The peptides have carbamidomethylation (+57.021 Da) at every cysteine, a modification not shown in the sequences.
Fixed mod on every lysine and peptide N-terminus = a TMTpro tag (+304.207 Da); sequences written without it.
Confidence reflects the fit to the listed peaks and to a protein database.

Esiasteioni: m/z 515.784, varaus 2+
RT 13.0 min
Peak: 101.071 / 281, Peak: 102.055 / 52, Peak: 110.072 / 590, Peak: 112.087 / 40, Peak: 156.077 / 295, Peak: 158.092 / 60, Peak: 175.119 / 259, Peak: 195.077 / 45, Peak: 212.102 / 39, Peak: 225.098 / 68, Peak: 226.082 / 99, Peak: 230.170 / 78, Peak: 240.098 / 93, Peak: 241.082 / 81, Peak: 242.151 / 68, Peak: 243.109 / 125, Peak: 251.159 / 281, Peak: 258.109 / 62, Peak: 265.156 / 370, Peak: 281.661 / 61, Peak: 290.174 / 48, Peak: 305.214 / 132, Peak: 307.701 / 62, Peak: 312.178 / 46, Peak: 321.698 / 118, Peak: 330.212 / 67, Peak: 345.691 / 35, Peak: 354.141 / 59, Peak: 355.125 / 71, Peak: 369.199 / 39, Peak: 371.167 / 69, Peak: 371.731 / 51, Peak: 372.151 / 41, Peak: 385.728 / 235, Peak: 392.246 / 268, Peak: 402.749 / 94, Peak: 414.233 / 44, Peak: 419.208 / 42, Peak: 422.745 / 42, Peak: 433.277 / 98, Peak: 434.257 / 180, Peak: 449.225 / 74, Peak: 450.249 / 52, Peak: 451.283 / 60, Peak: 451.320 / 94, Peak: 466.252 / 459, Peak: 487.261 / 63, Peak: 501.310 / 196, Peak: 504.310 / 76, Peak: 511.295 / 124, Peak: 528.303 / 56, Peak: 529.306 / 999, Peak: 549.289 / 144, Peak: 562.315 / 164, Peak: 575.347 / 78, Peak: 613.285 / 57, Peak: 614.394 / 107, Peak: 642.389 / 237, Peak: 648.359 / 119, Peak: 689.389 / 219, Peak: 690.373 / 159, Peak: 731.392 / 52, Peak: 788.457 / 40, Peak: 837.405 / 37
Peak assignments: 156.077 [y1 +H], 243.109 [y2 +S], 433.277 [b1 +Q], 504.310 [b2 +A], 575.347 [b3 +A], 689.389 [b4 +N], 788.457 [b5 +V], 225.098 [y2-H2O], 101.071 [Q immonium], 110.072 [H immonium], 305.214 [tag ion]
Proposed sequence: QAANVSH, probability 98%
PTMs: only the fixed ones; Elemental formula: C37[13C]7H72N12[15N]2O14; Intensity explained: 23%; Observed mass: 1029.553 Da

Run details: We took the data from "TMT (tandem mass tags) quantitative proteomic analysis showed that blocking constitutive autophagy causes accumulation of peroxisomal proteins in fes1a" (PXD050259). Sample: Arabidopsis thaliana. The sample: material: seedlings; medium: MS solid medium. Protease: trypsin. Spectra from Q Exactive HF, fragmentation method HCD.